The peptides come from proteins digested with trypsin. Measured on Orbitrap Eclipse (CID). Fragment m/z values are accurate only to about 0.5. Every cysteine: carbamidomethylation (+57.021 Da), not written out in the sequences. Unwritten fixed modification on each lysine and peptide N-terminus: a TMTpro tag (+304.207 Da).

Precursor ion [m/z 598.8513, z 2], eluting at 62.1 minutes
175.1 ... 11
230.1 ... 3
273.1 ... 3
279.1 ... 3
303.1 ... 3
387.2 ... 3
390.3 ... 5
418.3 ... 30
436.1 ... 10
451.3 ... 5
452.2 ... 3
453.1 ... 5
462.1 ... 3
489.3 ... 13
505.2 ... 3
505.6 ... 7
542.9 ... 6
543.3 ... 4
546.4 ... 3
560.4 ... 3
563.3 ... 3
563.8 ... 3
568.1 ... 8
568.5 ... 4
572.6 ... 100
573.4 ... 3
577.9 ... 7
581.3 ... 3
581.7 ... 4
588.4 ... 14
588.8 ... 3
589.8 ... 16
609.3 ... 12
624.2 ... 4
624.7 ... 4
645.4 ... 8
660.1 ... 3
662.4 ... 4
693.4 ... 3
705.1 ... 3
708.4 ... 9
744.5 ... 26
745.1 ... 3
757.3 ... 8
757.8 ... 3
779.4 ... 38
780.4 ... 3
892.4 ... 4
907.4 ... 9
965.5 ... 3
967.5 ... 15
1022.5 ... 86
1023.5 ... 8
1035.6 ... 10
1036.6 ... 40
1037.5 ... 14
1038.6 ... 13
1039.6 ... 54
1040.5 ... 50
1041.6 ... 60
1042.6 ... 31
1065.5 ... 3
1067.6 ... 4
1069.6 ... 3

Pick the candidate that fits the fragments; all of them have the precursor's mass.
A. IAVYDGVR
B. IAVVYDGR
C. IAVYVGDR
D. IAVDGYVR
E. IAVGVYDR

Selected: E, IAVGVYDR.

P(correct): 99%
Fragment annotation:
* 175.1 = y1+
* 273.1 = y2-NH3+
* 418.3 = b1+
* 436.1 = y3-NH3+
* 453.1 = y3+
* 489.3 = b2+
* 560.4 = a3+
* 588.4 = b3+
* 589.8 = parent-H2O++
* 609.3 = y5+
* 645.4 = b4+
* 708.4 = y6+
* 744.5 = b5+
* 779.4 = y7+
* 780.4 = y7+ 13C
* 907.4 = b6+
* 1022.5 = b7+
* 1023.5 = b7+ 13C